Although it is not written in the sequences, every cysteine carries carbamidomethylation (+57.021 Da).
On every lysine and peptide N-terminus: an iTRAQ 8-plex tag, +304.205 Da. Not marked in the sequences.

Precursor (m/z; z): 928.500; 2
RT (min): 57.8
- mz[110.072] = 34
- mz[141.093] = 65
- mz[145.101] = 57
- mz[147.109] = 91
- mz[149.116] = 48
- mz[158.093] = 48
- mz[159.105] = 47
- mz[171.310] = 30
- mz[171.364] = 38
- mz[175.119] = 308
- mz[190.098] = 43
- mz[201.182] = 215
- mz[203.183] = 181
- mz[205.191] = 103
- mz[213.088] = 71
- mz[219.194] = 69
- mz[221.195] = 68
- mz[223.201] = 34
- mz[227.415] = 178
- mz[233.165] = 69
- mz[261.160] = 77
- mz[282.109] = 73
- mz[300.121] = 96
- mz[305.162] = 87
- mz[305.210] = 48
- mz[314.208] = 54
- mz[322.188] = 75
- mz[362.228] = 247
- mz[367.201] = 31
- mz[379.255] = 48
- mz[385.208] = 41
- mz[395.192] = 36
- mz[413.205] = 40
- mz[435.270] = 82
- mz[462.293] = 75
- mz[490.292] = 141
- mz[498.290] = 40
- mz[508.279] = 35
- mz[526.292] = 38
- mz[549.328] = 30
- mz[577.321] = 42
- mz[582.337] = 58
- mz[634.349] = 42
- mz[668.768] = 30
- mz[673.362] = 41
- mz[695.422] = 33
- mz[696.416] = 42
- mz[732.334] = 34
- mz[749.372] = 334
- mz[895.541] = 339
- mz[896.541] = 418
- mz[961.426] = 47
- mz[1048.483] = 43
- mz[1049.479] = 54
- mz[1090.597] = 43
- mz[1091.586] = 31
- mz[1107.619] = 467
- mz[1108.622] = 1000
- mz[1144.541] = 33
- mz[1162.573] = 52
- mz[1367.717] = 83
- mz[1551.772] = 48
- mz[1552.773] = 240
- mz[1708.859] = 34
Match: GQSGDPDSLLFLFR, strong, 90%
Monoisotopic mass: 1854.9783 Da | Precursor neutral mass: 1854.985 Da
Ion assignments: {"158.093": "y1-NH3", "175.119": "y1", "282.109": "int. PDS-H2O", "300.121": "int. PDS", "305.162": "y2-NH3", "305.210": "cleaved tag", "314.208": "int. SLL", "322.188": "y2", "362.228": "b1", "413.205": "int. PDSL", "435.270": "y3", "462.293": "a2", "490.292": "b2", "549.328": "a3", "577.321": "b3", "582.337": "y4", "634.349": "b4", "695.422": "y5", "732.334": "b5-NH3", "749.372": "b5", "895.541": "y7", "1048.483": "b8", "1049.479": "b8 13C", "1090.597": "y9-NH3", "1107.619": "y9", "1144.541": "b9-NH3"}

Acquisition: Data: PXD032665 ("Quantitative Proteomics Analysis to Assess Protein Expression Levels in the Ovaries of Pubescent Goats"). The analysed material came from Capra hircus. Proteolysis was carried out with trypsin. The peptides were measured on Q Exactive HF.